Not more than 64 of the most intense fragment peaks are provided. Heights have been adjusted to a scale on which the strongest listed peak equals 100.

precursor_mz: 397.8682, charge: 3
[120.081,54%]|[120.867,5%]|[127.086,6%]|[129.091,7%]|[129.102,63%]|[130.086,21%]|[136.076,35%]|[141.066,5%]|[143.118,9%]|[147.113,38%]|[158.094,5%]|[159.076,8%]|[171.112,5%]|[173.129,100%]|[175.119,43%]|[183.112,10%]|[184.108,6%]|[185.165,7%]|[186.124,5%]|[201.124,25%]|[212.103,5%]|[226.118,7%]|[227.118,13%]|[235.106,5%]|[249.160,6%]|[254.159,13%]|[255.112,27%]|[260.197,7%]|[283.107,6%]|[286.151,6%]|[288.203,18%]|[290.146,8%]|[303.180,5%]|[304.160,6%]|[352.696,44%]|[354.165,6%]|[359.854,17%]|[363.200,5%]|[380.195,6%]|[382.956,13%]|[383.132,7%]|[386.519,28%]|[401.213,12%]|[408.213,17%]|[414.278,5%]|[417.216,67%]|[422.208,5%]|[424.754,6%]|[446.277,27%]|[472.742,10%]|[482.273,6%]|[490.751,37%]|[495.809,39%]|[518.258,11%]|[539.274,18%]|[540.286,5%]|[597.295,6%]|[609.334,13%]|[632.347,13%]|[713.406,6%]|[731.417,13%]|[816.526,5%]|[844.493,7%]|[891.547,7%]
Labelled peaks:
175.119  y_1
304.160  y_2
401.213  y_3
352.696  y_5++
417.216  y_6++
490.751  y_7++
539.274  y_8++
359.854  y_8+++
212.103  b_2
158.094  y_1-NH3
286.151  y_2-H2O
540.286  y_4-NH3
408.213  y_6-H2O++
184.108  a_2
120.081  Imm-F
Call: NPFEFRPER (firm)
Modified residues: none | Elemental formula: C54H78N16O15 | Mass error: -0.4 ppm | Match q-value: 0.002 | Measured neutral mass: 1190.583 Da | Residues whose order the peaks leave open: F5-R6

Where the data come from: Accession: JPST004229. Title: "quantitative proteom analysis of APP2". The sample was obtained from Arabidopsis thaliana. Proteolysis: trypsin. The measurements used Orbitrap Exploris 480 as the mass spectrometer and HCD for fragmentation.